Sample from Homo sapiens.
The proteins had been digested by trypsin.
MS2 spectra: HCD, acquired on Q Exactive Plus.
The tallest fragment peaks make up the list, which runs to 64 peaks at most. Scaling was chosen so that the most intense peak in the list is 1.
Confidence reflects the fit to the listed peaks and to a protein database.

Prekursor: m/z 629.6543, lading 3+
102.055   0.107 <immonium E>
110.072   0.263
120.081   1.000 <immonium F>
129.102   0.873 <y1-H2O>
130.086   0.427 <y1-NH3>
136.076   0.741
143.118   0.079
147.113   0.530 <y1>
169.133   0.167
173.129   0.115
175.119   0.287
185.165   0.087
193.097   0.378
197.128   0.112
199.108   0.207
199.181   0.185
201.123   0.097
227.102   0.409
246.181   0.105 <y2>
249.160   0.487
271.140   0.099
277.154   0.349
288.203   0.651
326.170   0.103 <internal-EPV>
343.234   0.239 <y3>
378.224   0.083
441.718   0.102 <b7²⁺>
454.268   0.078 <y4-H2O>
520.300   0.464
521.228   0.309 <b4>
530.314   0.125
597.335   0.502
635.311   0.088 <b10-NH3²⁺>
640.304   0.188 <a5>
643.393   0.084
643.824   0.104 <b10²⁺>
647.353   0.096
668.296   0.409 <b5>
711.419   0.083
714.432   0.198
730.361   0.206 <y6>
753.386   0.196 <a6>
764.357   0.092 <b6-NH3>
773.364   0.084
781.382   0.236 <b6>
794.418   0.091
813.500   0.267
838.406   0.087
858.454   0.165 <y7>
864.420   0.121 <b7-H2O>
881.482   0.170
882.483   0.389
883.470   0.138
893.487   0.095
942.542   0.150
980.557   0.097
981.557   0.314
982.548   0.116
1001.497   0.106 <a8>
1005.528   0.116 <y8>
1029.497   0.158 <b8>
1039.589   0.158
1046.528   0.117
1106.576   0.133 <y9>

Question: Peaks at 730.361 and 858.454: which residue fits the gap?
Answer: It works out to 128.093, which fits lysine (K) (residue mass 128.095).

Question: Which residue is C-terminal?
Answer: Lysine (K).

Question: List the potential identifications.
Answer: RGFC[Carbamidomethyl]FITFKEEEPVK (confident, 99%)